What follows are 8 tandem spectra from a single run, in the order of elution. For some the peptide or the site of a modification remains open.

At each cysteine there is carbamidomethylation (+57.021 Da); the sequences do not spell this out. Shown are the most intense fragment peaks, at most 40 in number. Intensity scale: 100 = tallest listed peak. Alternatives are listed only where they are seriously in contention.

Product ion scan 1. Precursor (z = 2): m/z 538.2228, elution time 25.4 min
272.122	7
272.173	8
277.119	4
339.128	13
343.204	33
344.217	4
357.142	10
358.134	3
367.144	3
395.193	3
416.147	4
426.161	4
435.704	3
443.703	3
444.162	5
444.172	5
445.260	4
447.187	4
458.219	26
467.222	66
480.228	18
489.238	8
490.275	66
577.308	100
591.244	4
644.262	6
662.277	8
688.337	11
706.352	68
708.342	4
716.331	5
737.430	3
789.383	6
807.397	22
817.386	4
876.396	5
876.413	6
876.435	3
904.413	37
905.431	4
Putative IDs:
1. TS[Phospho]TESFAPR (0.75)
2. T[Phospho]STESFAPR (0.25)
Too few site-determining ions to place the modification firmly.
Marked peaks (best match):
272.122,b3-98
272.173,y2
343.204,y3
395.193,y7-18^2
489.238,prec-98^2
490.275,y4
577.308,y5
688.337,y6-18
706.352,y6
789.383,y7-18
807.397,y7
876.413,y8-98

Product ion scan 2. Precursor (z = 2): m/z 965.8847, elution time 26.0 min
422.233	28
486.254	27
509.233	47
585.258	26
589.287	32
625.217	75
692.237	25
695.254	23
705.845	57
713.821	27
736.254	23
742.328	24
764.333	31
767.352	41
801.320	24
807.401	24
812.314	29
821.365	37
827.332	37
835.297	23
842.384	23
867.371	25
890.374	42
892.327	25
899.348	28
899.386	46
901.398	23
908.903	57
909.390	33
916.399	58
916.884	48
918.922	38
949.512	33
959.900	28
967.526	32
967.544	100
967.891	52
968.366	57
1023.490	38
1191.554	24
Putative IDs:
1. EANNGSS[Phospho]PAGSLADAM[Oxidation]SQK (0.35)
2. EANNGS[Phospho]SPAGSLADAM[Oxidation]SQK (0.20)
Too few site-determining ions to place the modification firmly.
Marked peaks (best match):
509.233,y4
867.371,b10-98
1023.490,y10
1191.554,y12

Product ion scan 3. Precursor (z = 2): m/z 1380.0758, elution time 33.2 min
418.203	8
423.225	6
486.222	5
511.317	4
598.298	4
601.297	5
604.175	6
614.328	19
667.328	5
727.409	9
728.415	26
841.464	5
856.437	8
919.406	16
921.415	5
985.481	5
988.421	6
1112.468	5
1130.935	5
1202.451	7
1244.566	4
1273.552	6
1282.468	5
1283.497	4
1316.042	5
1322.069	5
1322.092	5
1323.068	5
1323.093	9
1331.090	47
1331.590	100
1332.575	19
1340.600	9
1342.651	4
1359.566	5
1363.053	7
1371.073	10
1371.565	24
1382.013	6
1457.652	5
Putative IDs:
1. SQTTTERDS[Phospho]DTDVEEEELPVENR (0.60)
2. SQTTTERDSDT[Phospho]DVEEEELPVENR (0.25)
Too few site-determining ions to place the modification firmly.
Marked peaks (best match):
418.203,y3
614.328,y5
727.409,y6
856.437,y7
919.406,b8
985.481,y8
988.421,b9-98
1112.468,y18-17^2
1331.090,prec-98^2
1331.590,prec-98^2+i
1342.651,y11
1371.073,prec-18^2
1371.565,prec-17^2
1457.652,y12

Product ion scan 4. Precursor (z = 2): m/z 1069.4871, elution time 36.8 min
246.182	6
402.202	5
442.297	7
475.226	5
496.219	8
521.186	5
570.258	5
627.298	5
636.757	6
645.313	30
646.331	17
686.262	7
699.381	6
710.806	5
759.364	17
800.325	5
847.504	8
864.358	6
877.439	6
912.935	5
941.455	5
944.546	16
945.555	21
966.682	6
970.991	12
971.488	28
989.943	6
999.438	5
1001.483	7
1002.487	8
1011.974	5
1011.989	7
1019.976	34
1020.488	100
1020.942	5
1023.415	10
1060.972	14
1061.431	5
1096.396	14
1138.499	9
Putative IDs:
1. RDTQS[Phospho]NELIEINPQSEGK (0.50)
2. RDT[Phospho]QSNELIEINPQSEGK (0.10)
Too few site-determining ions to place the modification firmly.
Marked peaks (best match):
402.202,y4-18
570.258,b5-98
627.298,y6-18
645.313,y6
759.364,y7
1001.483,y9
1002.487,y9+i
1020.488,prec-98^2
1060.972,prec-17^2

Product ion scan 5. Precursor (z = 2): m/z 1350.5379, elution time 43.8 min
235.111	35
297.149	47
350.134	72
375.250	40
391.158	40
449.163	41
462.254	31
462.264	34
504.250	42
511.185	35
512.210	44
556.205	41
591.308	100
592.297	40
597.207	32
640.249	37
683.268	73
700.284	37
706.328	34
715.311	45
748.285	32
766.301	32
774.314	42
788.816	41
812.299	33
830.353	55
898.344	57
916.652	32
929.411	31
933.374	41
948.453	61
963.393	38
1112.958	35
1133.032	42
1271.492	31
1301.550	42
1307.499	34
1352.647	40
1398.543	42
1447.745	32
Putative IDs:
1. DAYADFQSTSAQQGS[Phospho]DLEDESSLR (0.70)
2. DAYADFQSTS[Phospho]AQQGSDLEDESSLR (0.10)
3. DAYADFQS[Phospho]TSAQQGSDLEDESSLR (0.05)
Too few site-determining ions to place the modification firmly.
Marked peaks (best match):
350.134,b3
391.158,internal DFQ
462.264,y4
591.308,y5
683.268,b6
706.328,y6
898.344,b8
948.453,y8
1301.550,prec-98^2
1398.543,y12-17

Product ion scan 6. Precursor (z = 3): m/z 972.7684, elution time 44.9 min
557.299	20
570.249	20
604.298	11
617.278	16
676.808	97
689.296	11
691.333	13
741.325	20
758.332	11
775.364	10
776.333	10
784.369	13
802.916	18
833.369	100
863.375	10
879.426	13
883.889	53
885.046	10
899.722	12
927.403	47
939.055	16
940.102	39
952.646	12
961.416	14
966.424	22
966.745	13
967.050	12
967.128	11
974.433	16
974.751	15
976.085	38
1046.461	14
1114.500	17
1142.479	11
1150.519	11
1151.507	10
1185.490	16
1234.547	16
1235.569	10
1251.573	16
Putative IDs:
1. NSVDTATSSSLSTPSEPLSPTSS[Phospho]LGEER (0.50)
2. NSVDTATSSSLSTPSEPLSPTS[Phospho]SLGEER (0.20)
3. NSVDTATSSSLSTPSEPLS[Phospho]PTSSLGEER (0.15)
Too few site-determining ions to place the modification firmly.
Marked peaks (best match):
570.249,b6-18
676.808,y12^2
741.325,y13^2
758.332,b8-18
776.333,b8
784.369,y15-98^2
833.369,y15^2
863.375,b9
883.889,y16^2
927.403,y17^2
940.102,prec-98^3
1046.461,b11-17
1114.500,y21^2
1142.479,y10
1150.519,b12
1234.547,b13-17
1251.573,b13

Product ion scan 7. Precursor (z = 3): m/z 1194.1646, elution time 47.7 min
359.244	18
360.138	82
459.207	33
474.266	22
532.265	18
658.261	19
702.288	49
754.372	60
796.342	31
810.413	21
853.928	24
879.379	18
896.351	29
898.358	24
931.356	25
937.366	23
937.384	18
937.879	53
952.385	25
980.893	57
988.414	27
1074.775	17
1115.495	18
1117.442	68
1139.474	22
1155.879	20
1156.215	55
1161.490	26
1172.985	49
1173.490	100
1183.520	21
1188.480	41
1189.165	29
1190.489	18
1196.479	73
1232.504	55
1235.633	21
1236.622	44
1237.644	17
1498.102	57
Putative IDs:
1. TEEVQDDNWGETTTAITGTSEHS[Phospho]IS[Phospho]QEDIAR (0.60)
2. TEEVQDDNWGETTTAITGTS[Phospho]EHSIS[Phospho]QEDIAR (0.15)
3. TEEVQDDNWGETTTAITGT[Phospho]SEHSIS[Phospho]QEDIAR (0.05)
Too few site-determining ions to place the modification firmly.
Marked peaks (best match):
359.244,y3
360.138,b3
459.207,b4
474.266,y4
658.261,y10^2
702.288,b6
796.342,y14-98^2
898.358,y7
931.356,b8
952.385,y16^2
1117.442,b9
1139.474,y20^2
1161.490,prec-98^3
1183.520,y22-98^2
1188.480,prec-17^3
1232.504,y22^2

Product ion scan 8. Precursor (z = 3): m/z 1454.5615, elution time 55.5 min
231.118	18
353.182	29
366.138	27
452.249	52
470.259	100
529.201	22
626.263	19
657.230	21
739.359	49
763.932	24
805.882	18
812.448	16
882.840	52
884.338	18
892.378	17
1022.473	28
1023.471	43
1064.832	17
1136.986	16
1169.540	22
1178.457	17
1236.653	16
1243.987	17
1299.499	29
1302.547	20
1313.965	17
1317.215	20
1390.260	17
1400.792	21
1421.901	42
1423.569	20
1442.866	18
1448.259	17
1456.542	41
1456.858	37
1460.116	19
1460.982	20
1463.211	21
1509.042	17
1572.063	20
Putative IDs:
1. EQLVPGS[Phospho]DKVEEDSEDEEEEEDPSES[Phospho]DFPGELSGFCR (0.30)
2. EQLVPGSDKVEEDS[Phospho]EDEEEEEDPSES[Phospho]DFPGELSGFCR (0.15)
3. EQLVPGS[Phospho]DKVEEDSEDEEEEEDPS[Phospho]ESDFPGELSGFCR (0.05)
Too few site-determining ions to place the modification firmly.
Marked peaks (best match):
353.182,b3-18
452.249,b4-18
470.259,b4
626.263,y5
739.359,y6
882.840,y15^2
1022.473,y9
1169.540,y10
1299.499,b22^2
1421.901,prec-98^3

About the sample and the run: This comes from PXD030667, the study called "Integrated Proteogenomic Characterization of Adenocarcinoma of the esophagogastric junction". The sample was prepared from Homo sapiens. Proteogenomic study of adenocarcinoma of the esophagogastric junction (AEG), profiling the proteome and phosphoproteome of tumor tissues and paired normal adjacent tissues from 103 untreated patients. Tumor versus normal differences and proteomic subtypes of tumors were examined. Digestion enzyme: trypsin. Which instrument? autoflex.